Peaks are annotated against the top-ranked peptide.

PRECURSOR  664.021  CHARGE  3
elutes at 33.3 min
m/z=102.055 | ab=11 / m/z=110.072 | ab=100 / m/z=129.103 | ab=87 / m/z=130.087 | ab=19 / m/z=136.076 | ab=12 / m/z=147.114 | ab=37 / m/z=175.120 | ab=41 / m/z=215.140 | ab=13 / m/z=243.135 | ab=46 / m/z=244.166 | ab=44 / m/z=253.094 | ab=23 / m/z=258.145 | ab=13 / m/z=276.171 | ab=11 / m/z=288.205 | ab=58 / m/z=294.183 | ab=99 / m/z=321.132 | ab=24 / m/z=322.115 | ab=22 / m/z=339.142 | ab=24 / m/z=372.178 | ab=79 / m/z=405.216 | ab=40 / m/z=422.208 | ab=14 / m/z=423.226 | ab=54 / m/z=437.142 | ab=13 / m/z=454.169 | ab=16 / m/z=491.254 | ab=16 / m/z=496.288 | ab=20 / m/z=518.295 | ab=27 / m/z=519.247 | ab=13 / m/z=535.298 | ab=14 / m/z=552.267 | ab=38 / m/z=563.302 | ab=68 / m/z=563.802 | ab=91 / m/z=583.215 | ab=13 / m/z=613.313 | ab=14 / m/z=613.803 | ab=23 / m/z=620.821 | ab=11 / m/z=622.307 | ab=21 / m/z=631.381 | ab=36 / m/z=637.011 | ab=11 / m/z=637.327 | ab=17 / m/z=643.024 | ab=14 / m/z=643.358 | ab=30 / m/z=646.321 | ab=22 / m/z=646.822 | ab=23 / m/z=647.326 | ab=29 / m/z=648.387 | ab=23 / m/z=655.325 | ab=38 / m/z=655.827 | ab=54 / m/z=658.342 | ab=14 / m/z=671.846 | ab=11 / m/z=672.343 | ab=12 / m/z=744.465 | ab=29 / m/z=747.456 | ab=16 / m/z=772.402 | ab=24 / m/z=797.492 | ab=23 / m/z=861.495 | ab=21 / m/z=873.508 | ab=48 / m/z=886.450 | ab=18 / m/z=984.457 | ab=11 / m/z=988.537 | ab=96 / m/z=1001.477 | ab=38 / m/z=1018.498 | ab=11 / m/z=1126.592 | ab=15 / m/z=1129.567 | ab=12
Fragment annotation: y1 +K at 147.11, y3 +M[+15.9949]Q at 422.21, y4 +L at 535.30, y5 +L at 648.39, y6 +V at 747.46, y7 +N at 861.50, b4 at 496.29, b5 +F at 643.36, b6 +E at 772.40, b7 +N at 886.45, b8 +D at 1001.48, b9 +K at 1129.57, b10++ +N at 622.31, b11++ +V at 671.85, y1-H2O at 129.10, y1-NH3 at 130.09, y2-NH3 at 258.15, y7-CH4SO at 797.49, b3-H2O++ at 175.12, b8-NH3 at 984.46, b10-H2O++ at 613.31, b10-NH3++ at 613.80, p-NH3+++ at 658.34, int. IEFE at 519.25, imm(E) at 102.06, b11++ isotope at 672.34
Best hit: RPIEFENDKNVLLM[+15.9949]QK
Confidence: 0.99
Monoisotopic mass: 1989.0353 Da
Bond coverage: 11 of 15
From protein: Citrate synthase 3, mitochondrial (CIT3, P43635)
Location: 381-396
Order not shown by the fragments: R1-E4, M14-Q15

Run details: The sample analysed here came from Saccharomyces cerevisiae. Sample details: material: mitochondria; genotype: fmp40 deletion; method: Orbitrap Exploris 480, DDA positive mode. Proteolysis: trypsin. Fragmentation technique: HCD.